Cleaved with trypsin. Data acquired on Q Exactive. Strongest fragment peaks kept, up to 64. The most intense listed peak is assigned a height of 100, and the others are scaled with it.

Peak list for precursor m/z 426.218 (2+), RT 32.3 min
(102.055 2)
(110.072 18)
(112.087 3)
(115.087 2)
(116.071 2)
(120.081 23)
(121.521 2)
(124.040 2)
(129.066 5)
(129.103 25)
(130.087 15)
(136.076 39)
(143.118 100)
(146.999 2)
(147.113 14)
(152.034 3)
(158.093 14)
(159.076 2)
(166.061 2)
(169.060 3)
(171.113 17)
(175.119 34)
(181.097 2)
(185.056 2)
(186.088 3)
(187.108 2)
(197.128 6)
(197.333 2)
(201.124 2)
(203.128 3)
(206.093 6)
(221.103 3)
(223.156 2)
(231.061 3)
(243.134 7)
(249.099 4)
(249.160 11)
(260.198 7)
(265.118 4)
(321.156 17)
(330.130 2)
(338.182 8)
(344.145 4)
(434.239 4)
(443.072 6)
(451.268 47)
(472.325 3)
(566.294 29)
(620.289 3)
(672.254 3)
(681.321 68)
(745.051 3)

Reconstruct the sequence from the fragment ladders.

The neutral mass calculated from the precursor m/z 426.218 and charge 2+ is 850.421 Da.

Here is the y series, read from the C-terminus and starting from water plus a proton (19.018):
y1 175.119: +156.101 = R
y2 338.182: +163.063 = Y
y3 451.268: +113.086 = L/I
y4 566.294: +115.026 = D
y5 681.321: +115.027 = D
What remains between the final y ion and the whole peptide (MH+)? 170.11 = a gap that may be A + V, or G + L/I (this step gives no order)

Together the steps give (170.11 Da)DDLYR, with each open stretch written as its mass. Leu and Ile weigh the same, so both are written L.

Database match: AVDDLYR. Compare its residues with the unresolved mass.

AV weighs 170.106, for the gap of 170.11.
Whole peptide: calculated 850.418 Da, measured 850.421.

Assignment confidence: very high, 99%
Assigned peaks: {"143.118": "a2", "681.321": "y5", "451.268": "y3", "136.076": "Y immonium", "175.119": "y1", "566.294": "y4", "321.156": "y2-NH3", "171.113": "b2", "158.093": "y1-NH3", "338.182": "y2", "344.145": "DDL internal", "434.239": "y3-NH3", "112.087": "R-NH3 immonium", "231.061": "DD internal", "330.130": "VDD internal"}